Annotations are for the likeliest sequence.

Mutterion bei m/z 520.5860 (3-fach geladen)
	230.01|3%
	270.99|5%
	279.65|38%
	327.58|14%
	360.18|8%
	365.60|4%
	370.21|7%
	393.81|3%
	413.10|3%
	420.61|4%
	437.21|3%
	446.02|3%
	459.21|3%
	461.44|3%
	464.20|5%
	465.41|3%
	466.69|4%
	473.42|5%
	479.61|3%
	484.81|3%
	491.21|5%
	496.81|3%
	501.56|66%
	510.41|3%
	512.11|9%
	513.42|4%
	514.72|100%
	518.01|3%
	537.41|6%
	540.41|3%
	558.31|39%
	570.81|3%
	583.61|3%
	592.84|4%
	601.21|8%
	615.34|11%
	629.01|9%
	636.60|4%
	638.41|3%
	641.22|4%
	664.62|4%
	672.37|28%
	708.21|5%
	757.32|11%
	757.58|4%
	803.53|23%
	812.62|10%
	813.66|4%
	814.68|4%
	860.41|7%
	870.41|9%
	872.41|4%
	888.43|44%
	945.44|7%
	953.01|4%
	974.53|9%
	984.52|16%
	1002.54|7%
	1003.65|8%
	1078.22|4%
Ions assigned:
y3 +ANR 360.18
y5 +PT 558.31
y5 2+ 279.65
y6 +G 615.34
y7 +G 672.37
y8 +M 803.53
b8 757.32
b9 +M 888.43
b10 +G 945.44
b10 2+ 473.42
b11 +G 1002.54
b13 2+ +PT 601.21
b9-H2O 870.41
b11-H2O 984.52
b11 2+ or y15 3+ 501.56
precursor-H2O 3+ 514.72
Candidate: GSAAAHYVMGGPTANR [0.99]
Precursor error: +3.3 ppm; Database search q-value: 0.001; Protein match: Glutaconyl-CoA decarboxylase, subunit alpha (gcdA, A0A975BV09); Position in protein: 452-467; Precursor neutral mass: 1558.736 Da

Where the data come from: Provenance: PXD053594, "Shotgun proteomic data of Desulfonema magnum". The sample is from Desulfonema magnum str. Montpellier. Conditions of this sample: material: cells; medium: succinate; extract: whole-cell lysate, in-solution tryptic digest (shotgun). The peptides result from digestion with trypsin. Spectrometer: Bruker Daltonics amaZon series. Fragment masses are of low resolution, good to about 0.5 m/z.